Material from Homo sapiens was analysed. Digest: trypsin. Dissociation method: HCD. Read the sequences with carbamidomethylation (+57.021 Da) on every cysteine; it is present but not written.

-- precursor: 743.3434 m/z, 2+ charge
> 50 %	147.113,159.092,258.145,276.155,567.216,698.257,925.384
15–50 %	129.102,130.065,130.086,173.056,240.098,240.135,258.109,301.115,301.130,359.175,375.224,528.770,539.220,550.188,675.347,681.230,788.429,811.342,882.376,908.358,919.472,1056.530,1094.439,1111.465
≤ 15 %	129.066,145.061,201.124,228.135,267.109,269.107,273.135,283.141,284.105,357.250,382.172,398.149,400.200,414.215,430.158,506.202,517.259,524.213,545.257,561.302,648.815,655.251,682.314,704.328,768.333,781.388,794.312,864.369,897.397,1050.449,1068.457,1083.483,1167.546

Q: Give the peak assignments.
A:
y1-H2O 129.10
y1-NH3 130.09
a1 145.06
y1 147.11
immonium W 159.09
b1 173.06
internal IN 228.14
internal QE-H2O 240.10
internal QE 258.11
y2-H2O 258.15
internal EH 267.11
internal HM 269.11
internal NW-CO 273.14
y2 276.16
b2 301.12
internal NW 301.13
internal MIN 359.18
y3 375.22
internal EHM 398.15
internal NWV 400.20
internal INW 414.22
b3 430.16
y8^2 528.77
a4 539.22
internal MINW 545.26
b4-NH3 550.19
y4 561.30
b4 567.22
y5 675.35
b5-NH3 681.23
b5 698.26
y6 788.43
b6-NH3 794.31
b6 811.34
b7-NH3 908.36
y7 919.47
b7 925.38
y8 1056.53
b8-NH3 1094.44
b8 1111.47

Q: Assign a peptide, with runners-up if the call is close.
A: [+43.0058]-EQEHMINWVEK - near certain

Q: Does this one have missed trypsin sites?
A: No missed sites.